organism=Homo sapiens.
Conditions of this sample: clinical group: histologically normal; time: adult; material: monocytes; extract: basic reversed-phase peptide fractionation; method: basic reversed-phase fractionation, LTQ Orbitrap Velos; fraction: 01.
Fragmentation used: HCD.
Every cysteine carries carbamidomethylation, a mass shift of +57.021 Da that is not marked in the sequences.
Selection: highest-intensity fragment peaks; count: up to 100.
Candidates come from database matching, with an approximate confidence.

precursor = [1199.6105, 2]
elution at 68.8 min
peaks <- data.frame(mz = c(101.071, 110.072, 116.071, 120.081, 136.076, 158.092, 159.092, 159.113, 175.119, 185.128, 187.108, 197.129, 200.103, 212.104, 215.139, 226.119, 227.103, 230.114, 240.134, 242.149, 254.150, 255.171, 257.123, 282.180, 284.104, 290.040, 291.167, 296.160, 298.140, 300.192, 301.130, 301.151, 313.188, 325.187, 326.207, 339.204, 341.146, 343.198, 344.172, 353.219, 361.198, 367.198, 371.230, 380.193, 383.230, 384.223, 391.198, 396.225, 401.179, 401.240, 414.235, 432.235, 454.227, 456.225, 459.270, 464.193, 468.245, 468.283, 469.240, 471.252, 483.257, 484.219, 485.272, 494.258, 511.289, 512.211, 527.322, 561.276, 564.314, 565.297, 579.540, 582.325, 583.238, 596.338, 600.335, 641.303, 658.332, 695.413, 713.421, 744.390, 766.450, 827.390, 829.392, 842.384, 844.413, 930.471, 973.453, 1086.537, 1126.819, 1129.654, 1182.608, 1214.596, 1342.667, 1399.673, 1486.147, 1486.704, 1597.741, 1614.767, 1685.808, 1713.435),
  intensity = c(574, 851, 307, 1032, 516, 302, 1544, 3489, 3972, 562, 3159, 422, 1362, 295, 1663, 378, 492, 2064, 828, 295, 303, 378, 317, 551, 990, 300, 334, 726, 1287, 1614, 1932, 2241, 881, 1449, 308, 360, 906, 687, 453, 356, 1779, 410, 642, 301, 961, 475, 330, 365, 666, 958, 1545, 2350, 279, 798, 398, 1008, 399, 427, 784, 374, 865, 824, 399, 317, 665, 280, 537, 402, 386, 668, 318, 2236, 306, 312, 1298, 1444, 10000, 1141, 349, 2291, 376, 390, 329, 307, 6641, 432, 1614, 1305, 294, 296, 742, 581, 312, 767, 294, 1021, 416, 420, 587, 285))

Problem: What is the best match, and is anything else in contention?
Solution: SVLTQALAQSGQQLEWPEAWR
Est. probability: 99%
Close rivals: none close

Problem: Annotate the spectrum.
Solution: 101.071 (imm(Q)) | 158.092 (y1-NH3) | 159.092 (imm(W)) | 159.113 (a2) | 175.119 (y1) | 185.128 (internal-AL) | 187.108 (b2) | 197.129 (internal-LT-H2O) | 200.103 (internal-QA) | 212.104 (internal-TQ-H2O) | 215.139 (internal-LT) | 227.103 (internal-PE) | 230.114 (internal-TQ) | 242.149 (internal-QL) | 257.123 (internal-QQ) | 282.180 (b3-H2O) | 298.140 (internal-PEA) | 300.192 (b3) | 301.151 (internal-TQA) | 313.188 (internal-QAL) | 325.187 (internal-LTQ-H2O) | 343.198 (internal-LTQ) | 344.172 (y2-NH3) | 361.198 (y2) | 383.230 (b4-H2O) | 384.223 (internal-QALA) | 401.179 (internal-QSGQ) | 401.240 (b4) | 414.235 (internal-LTQA) | 432.235 (y3) | 484.219 (internal-WPEA) | 511.289 (b5-H2O) | 561.276 (y4) | 582.325 (b6-H2O) | 600.335 (b6) | 641.303 (y5-NH3) | 658.332 (y5) | 695.413 (b7-H2O) | 713.421 (b7) | 766.450 (b8-H2O) | 827.390 (y6-NH3) | 844.413 (y6) | 973.453 (y7) | 1086.537 (y8) | 1214.596 (y9) | 1342.667 (y10) | 1399.673 (y11) | 1486.704 (y12) | 1597.741 (y13-NH3) | 1614.767 (y13) | 1685.808 (y14)

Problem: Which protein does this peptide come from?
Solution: Thymidine phosphorylase (TYMP, P19971), residues 89 to 109.

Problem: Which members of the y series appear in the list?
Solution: y1, y2, y3, y4, y5, y6, y7, y8, y9, y10, y11, y12, y13 and y14.

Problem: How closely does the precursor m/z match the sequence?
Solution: Calculated m/z: 1199.6111; error: -0.5 ppm.

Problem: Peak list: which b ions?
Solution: b2, b3, b4, b6 and b7.